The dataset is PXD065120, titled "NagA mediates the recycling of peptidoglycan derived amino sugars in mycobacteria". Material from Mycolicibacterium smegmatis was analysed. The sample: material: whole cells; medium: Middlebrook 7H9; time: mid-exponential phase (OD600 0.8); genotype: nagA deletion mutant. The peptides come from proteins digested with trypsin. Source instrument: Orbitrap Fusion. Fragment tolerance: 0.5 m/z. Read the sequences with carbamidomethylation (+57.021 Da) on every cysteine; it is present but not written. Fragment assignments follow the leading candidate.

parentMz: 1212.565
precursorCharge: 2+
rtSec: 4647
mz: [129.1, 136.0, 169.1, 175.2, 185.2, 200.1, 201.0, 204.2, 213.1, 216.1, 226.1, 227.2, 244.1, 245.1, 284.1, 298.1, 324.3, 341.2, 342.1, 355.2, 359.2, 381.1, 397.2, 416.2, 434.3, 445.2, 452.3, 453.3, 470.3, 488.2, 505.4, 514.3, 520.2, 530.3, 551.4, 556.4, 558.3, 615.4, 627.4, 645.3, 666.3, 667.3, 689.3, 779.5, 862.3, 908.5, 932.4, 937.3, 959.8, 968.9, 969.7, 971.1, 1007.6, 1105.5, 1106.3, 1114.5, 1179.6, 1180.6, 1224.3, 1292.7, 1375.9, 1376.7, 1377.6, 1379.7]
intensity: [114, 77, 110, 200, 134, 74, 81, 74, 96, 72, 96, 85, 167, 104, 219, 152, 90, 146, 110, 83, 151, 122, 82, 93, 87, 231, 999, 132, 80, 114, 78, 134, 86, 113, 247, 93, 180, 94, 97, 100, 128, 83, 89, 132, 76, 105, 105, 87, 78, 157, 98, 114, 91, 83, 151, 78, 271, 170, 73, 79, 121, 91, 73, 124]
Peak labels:
129.1 → y1-H2O
216.1 → a2
226.1 → b2-H2O
244.1 → b2
284.1 → y2
341.2 → b3-H2O
355.2 → y3
359.2 → b3
434.3 → y4-H2O
452.3 → y4
453.3 → y4 M+1
470.3 → b4-H2O
488.2 → b4
551.4 → y5
666.3 → y6
779.5 → y7
908.5 → y8
932.4 → b8
1007.6 → y9
1105.5 → y10-NH3
1114.5 → b10-H2O
1179.6 → y11
1180.6 → y11 M+1
1292.7 → y12
1379.7 → y13
Matches:
#1 NEDEPAEM[+15.9949]LSIGDVEIDVPAHK: 99%
Formula: C102H162N26O40S
Explained intensity: 49%
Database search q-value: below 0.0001
Protein's organism: Mycolicibacterium smegmatis
Neutral mass: 2423.115 Da
Residues the ladder does not order: N1-E2, P5-M8, G12-D13, H21-K22